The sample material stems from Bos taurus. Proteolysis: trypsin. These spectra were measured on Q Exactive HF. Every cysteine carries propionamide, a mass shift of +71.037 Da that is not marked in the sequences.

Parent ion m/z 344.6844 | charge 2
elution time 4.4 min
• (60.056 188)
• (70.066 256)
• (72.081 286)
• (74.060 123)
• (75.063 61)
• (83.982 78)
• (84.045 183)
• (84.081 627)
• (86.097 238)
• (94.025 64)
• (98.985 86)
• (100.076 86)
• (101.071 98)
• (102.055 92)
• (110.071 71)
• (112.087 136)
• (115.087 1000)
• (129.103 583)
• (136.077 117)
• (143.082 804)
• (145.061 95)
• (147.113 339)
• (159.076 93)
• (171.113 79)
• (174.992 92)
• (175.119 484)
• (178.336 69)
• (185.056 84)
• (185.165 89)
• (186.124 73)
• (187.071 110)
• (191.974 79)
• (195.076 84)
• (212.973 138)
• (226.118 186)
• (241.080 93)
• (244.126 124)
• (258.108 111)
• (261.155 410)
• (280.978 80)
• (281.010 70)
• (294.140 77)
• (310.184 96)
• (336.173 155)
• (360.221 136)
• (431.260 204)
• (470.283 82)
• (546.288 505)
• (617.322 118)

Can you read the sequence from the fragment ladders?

Precursor neutral mass is 687.354 Da (m/z 344.6844, charge state 2+).

y series from the C-terminal end, starting value H2O + H+ (19.018):
y1 147.113: +128.095 = K
y2 261.155: +114.042 = N
y3 360.221: +99.066 = V
y4 431.260: +71.039 = A
y5 546.288: +115.028 = D
y6 617.322: +71.034 = A
Subtracting the last y ion from MH+: 71.04 = A

We read the b series from the N-terminus, starting from a proton (1.007):
b2 143.082: +142.075 = maybe A + A
b3 258.108: +115.026 = D

The peptide AADAVNK is the match, with a theoretical mass of 687.355 Da.

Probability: 0.99
Annotated peaks: 72.081 [imm. V], 84.081 [imm. K-NH3], 115.087 [a2], 129.103 [y1-H2O], 143.082 [b2], 147.113 [y1], 159.076 [int AD-CO], 171.113 [int AV], 187.071 [int AD], 244.126 [y2-NH3], 258.108 [b3], 261.155 [y2], 336.173 [precursor-NH3^2], 360.221 [y3], 431.260 [y4], 546.288 [y5], 617.322 [y6]